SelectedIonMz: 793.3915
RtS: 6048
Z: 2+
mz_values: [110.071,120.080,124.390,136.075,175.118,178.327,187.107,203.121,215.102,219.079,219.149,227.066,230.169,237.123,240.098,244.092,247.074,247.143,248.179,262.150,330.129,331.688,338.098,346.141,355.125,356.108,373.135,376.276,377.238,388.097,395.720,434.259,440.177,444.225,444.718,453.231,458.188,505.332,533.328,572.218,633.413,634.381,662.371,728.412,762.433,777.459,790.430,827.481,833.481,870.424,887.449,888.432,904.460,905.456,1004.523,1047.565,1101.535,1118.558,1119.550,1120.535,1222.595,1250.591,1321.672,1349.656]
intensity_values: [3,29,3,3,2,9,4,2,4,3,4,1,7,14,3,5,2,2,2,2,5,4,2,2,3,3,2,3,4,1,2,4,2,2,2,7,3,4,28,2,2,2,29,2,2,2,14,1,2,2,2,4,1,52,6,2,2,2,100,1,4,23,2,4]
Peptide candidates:
1. [+229.1629]-FGVEQDVDMVFA | 99%
Mods: a TMT 6/10/11-plex tag on the N-terminus
Formula: C69[13C]4H109N14[15N]O22S
Intensity explained: 83%
Bonds covered: 10 of 11
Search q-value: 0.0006
Measured neutral mass: 1584.768 Da
Cleavage: one end was not made by the enzyme
Peak assignments:
Imm-F: 120.08
int(DV-CO): 187.11
int(DV): 215.10
int(DM-CO): 219.08
int(VF-CO): 219.15
intact tag: 230.17
y2: 237.12
int(QD): 244.09
int(DM): 247.07
int(VF): 247.14
int(DVD): 330.13
int(VDM): 346.14
int(EQD-H2O): 355.13
int(EQD): 373.14
b1: 377.24
b2: 434.26
int(QDVD): 458.19
a3: 505.33
b3: 533.33
b4: 662.37
a5: 762.43
b5: 790.43
b6-H2O: 887.45
b6-NH3: 888.43
b6: 905.46
b7: 1004.52
b8-H2O: 1101.54
b8: 1119.55
a9: 1222.60
b9: 1250.59
a10: 1321.67
b10: 1349.66

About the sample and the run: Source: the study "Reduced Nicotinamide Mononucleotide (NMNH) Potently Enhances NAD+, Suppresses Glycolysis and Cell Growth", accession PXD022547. Species: Homo sapiens. Experimental condition: material: cultured cells. Digestion protease: trypsin. Fragmentation was carried out by HCD, with Orbitrap Fusion Lumos as the instrument.